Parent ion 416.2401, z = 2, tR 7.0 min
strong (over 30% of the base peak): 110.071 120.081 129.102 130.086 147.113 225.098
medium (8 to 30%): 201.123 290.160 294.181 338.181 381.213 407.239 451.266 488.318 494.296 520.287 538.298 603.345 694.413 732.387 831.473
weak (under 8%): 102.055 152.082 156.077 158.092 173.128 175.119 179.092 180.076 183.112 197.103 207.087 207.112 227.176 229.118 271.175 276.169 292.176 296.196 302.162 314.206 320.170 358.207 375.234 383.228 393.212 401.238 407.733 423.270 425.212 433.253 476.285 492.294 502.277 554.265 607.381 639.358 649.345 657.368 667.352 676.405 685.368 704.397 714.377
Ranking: {"HSLLSFK": 0.99}
Modifications: none; Chemical formula: C39H62N10O10; Monoisotopic mass: 830.4650 Da; Error: +0.7 ppm; Intensity explained: 77%; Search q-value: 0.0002; Measured neutral mass: 830.466 Da; Order taken from the database: none
Fragment assignments:
  110.071 immonium H
  120.081 immonium F
  129.102 y1-18
  130.086 y1-17
  147.113 y1
  173.128 int SL-28
  183.112 int SL-18
  197.103 a2
  201.123 int SL
  207.087 b2-18
  225.098 b2
  227.176 int LL
  276.169 y2-18
  294.181 y2
  296.196 int SLL-18
  314.206 int SLL
  320.170 b3-18
  338.181 b3
  381.213 y3
  401.238 int SLLS
  423.270 a4
  433.253 b4-18
  451.266 b4
  476.285 y4-18
  494.296 y4
  520.287 b5-18
  538.298 b5
  607.381 y5
  657.368 a6
  667.352 b6-18
  676.405 y6-18
  685.368 b6
  694.413 y6
  831.473 parent

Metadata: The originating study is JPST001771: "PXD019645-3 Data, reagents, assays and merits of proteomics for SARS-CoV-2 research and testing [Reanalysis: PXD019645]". Sample conditions: material: cells. The proteins underwent trypsin digestion. The instrument used was Orbitrap Fusion Lumos.